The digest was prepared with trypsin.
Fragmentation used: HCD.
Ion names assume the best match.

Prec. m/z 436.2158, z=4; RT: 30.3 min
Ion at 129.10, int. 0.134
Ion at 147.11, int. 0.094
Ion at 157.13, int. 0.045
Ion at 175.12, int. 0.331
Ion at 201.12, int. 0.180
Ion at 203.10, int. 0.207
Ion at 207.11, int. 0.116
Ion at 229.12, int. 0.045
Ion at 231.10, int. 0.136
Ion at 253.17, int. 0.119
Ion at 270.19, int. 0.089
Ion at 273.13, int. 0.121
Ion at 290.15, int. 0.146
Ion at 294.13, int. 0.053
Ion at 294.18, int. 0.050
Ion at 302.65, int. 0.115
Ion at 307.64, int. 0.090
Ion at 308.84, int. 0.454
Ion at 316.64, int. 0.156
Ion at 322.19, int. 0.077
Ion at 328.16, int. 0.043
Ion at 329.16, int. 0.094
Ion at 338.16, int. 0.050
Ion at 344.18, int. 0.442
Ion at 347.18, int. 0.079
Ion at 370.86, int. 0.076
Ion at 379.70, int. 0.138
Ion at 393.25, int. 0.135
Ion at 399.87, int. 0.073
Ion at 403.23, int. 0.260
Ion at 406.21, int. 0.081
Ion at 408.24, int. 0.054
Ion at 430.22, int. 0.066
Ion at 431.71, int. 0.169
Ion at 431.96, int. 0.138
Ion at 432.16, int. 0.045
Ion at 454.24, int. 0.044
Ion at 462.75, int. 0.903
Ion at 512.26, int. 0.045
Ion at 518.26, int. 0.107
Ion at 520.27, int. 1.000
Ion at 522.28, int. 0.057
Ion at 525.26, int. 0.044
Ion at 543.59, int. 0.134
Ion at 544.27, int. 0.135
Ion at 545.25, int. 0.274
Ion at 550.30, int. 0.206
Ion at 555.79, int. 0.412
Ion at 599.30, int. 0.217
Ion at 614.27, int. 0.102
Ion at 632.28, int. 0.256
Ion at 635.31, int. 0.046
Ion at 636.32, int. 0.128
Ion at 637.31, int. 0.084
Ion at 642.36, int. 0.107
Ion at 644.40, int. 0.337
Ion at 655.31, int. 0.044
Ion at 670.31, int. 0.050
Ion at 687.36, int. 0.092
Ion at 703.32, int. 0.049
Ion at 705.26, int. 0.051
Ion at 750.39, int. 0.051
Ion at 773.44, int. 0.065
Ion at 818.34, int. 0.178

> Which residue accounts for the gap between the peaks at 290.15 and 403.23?
Delta = 113.08; match: leucine or isoleucine (L/I) (residue mass 113.08).

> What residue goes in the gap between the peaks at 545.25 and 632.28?
The gap equals 87.03 and corresponds to serine (S), which has a residue mass of 87.03.

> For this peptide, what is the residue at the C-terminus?
Arginine, R.

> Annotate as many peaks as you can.
y1	175.12
internal DL-CO	201.12
internal DL	229.12
b2-NH3	253.17
b2	270.19
b4++	273.13
y2	290.15
b5-H2O++	307.64
y7+++	308.84
b5++	316.64
y5++	328.16
y8+++	347.18
y9+++	370.86
y10+++	399.87
y3	403.23
y6++	406.21
b3	430.22
p-H2O++++	431.71
p-H2O++++ iso1	431.96
internal RC[Carbamidomethyl]D	432.16
y7-NH3++	454.24
y7++	462.75
y4	518.26
y8++	520.27
internal DLRH	522.28
y13+++	543.59
b9++	544.27
b4	545.25
y9++	555.79
y10++	599.30
b5-H2O	614.27
b5	632.28
y5-H2O	637.31
y5	655.31
b11++	670.31
b6	703.32
b7	818.34

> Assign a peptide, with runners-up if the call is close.
LRC[Carbamidomethyl]DSADLRHDIDR
Match probability: 99%